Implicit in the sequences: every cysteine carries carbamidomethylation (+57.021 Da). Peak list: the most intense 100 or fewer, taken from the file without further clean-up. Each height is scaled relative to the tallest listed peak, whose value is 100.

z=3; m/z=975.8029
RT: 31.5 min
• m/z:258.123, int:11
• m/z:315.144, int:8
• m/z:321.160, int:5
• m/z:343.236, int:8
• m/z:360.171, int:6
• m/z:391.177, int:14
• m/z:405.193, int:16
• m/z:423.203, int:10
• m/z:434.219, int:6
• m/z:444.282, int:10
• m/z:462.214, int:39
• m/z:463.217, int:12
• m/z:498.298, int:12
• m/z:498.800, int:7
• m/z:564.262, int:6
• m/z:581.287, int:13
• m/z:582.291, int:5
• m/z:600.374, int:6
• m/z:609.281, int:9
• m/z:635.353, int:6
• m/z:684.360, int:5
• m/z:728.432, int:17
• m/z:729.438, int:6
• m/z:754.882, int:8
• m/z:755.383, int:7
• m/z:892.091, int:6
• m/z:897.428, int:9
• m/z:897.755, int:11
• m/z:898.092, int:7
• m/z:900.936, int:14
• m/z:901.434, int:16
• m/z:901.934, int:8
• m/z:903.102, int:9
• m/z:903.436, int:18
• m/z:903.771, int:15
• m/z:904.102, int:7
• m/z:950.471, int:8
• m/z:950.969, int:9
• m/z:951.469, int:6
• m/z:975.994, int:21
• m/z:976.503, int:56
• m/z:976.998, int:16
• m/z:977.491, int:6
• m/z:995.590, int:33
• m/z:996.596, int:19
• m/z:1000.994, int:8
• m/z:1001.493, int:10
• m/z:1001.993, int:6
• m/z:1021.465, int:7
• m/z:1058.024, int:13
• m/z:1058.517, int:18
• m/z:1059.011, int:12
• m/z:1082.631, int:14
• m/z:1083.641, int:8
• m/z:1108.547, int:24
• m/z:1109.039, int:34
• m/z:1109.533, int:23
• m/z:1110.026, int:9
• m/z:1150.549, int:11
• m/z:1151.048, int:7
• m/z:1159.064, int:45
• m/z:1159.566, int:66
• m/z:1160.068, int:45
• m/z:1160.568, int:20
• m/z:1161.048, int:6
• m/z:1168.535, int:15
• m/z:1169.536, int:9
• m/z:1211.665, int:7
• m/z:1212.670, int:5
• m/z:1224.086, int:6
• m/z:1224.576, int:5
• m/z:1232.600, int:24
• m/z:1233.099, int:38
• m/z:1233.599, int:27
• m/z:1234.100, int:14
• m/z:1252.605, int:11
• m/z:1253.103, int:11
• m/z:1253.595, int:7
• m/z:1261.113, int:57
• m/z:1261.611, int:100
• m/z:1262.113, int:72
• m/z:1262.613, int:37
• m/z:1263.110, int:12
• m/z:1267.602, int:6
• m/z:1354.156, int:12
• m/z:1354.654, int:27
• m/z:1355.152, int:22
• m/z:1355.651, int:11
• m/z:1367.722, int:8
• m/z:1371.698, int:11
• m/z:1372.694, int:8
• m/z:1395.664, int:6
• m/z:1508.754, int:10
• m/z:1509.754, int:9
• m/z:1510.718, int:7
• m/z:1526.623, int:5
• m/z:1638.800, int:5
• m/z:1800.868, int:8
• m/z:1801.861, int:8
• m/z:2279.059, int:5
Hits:
* FAWGFTTNTVYEHCESPGLGAGVTVPK [0.99]
Calculated monoisotopic mass: 2924.3803 Da; Species: Myxococcus xanthus; Observed mass: 2924.387 Da; Residues the ladder does not order: F1-A2, Y11-E12, P17-L19, G20-A21, G22-V23, V25-K27
Fragment assignments:
int AW 258.123
int AWG 315.144
y3 343.236
int WGF 391.177
b3 405.193
a4 434.219
y4 444.282
b4 462.214
b4 isotope 463.217
y11^2+ 498.298
y11^2+ isotope 498.800
a5 581.287
a5 isotope 582.291
y6 600.374
b5 609.281
y8 728.432
y8 isotope 729.438
y15^2+ 754.882
y15^2+ isotope 755.383
y17^2+ 900.936
y17^2+ isotope 901.434
y17^2+ 2nd isotope 901.934
y25^3+ 903.102
y25^3+ isotope 903.436
y25^3+ 2nd isotope 903.771
y25^3+ 3rd isotope 904.102
y18^2+ 950.471
y18^2+ isotope 950.969
y18^2+ 2nd isotope 951.469
y11 995.590
y11 isotope 996.596
y19^2+ 1000.994
y19^2+ isotope 1001.493
y19^2+ 2nd isotope 1001.993
y20^2+ 1058.024
y20^2+ isotope 1058.517
y20^2+ 2nd isotope 1059.011
y12 1082.631
y12 isotope 1083.641
y21^2+ 1108.547
y21^2+ isotope 1109.039
y21^2+ 2nd isotope 1109.533
y21^2+ 3rd isotope 1110.026
y22-NH3^2+ 1150.549
y22-NH3^2+ isotope 1151.048
y22^2+ 1159.064
y22^2+ isotope 1159.566
y22^2+ 2nd isotope 1160.068
y22^2+ 3rd isotope 1160.568
y13 1211.665
y13 isotope 1212.670
y23^2+ 1232.600
y23^2+ isotope 1233.099
y23^2+ 2nd isotope 1233.599
y23^2+ 3rd isotope 1234.100
y24-NH3^2+ 1252.605
y24-NH3^2+ isotope 1253.103
y24-NH3^2+ 2nd isotope 1253.595
y24^2+ 1261.113
y24^2+ isotope 1261.611
y24^2+ 2nd isotope 1262.113
y24^2+ 3rd isotope 1262.613
y25^2+ 1354.156
y25^2+ isotope 1354.654
y25^2+ 2nd isotope 1355.152
y25^2+ 3rd isotope 1355.651
y14 1371.698
y14 isotope 1372.694
y15 1508.754
y15 isotope 1509.754
y17 1800.868
y17 isotope 1801.861

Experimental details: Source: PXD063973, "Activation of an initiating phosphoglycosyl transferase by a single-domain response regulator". The material is from Myxococcus xanthus DK 1622. Sample conditions: strain: DK1622 background; material: cells. Protease used: trypsin. The measurements used Orbitrap Exploris 480 as the mass spectrometer and HCD for fragmentation.